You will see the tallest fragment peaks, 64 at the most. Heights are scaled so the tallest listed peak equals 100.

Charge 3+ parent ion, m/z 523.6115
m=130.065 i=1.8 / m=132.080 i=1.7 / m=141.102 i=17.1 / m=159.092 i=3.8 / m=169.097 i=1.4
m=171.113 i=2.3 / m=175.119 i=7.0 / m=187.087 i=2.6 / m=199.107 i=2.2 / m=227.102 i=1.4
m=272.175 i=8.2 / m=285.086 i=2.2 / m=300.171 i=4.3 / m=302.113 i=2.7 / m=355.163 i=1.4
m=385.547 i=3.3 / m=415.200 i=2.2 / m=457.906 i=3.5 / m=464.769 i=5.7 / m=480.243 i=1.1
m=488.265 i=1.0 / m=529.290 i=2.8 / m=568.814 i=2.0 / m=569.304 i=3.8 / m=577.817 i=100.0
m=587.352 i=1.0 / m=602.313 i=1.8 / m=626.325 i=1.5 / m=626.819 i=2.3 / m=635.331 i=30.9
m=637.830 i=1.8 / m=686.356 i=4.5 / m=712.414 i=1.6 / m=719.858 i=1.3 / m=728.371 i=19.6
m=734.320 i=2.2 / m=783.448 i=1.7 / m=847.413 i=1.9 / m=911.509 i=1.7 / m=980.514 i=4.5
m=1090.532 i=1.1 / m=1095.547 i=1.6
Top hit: IWDPEQAAVIRDR
How sure: 99%
Mods: none; Elemental formula: C69H109N21O21; Bond coverage: 6 of 12; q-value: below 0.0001; Taxon: Akkermansia muciniphila; Precursor neutral mass: 1567.813 Da; Residues the ladder does not order: Q6-D12
Explained peaks:
m=130.065 i=1.8 [unassigned] / m=132.080 i=1.7 [unassigned] / m=141.102 i=17.1 [unassigned] / m=159.092 i=3.8 [immonium W] / m=169.097 i=1.4 [unassigned]
m=171.113 i=2.3 [internal AV] / m=175.119 i=7.0 [y1] / m=187.087 i=2.6 [unassigned] / m=199.107 i=2.2 [internal PE-CO] / m=227.102 i=1.4 [internal PE]
m=272.175 i=8.2 [a2] / m=285.086 i=2.2 [unassigned] / m=300.171 i=4.3 [b2] / m=302.113 i=2.7 [internal WD] / m=355.163 i=1.4 [internal PEQ]
m=385.547 i=3.3 [y10^3] / m=415.200 i=2.2 [b3] / m=457.906 i=3.5 [unassigned] / m=464.769 i=5.7 [y8^2] / m=480.243 i=1.1 [unassigned]
m=488.265 i=1.0 [unassigned] / m=529.290 i=2.8 [y9^2] / m=568.814 i=2.0 [y10-H2O^2] / m=569.304 i=3.8 [y10-NH3^2] / m=577.817 i=100.0 [y10^2]
m=587.352 i=1.0 [unassigned] / m=602.313 i=1.8 [unassigned] / m=626.325 i=1.5 [y11-H2O^2] / m=626.819 i=2.3 [y11-NH3^2] / m=635.331 i=30.9 [y11^2]
m=637.830 i=1.8 [unassigned] / m=686.356 i=4.5 [unassigned] / m=712.414 i=1.6 [y6-NH3] / m=719.858 i=1.3 [y12-NH3^2] / m=728.371 i=19.6 [y12^2]
m=734.320 i=2.2 [unassigned] / m=783.448 i=1.7 [y7-NH3] / m=847.413 i=1.9 [unassigned] / m=911.509 i=1.7 [y8-NH3] / m=980.514 i=4.5 [unassigned]
m=1090.532 i=1.1 [unassigned] / m=1095.547 i=1.6 [unassigned]

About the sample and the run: The sample analysed here came from Akkermansia muciniphila ATCC BAA-835. Conditions of this sample: strain: MucT (ATCC BAA-835); material: cells; medium: basal medium; treatment: vehicle control; time: 21 h. Digestion was done with trypsin. Instrument and fragmentation method: Orbitrap Exploris 480, HCD.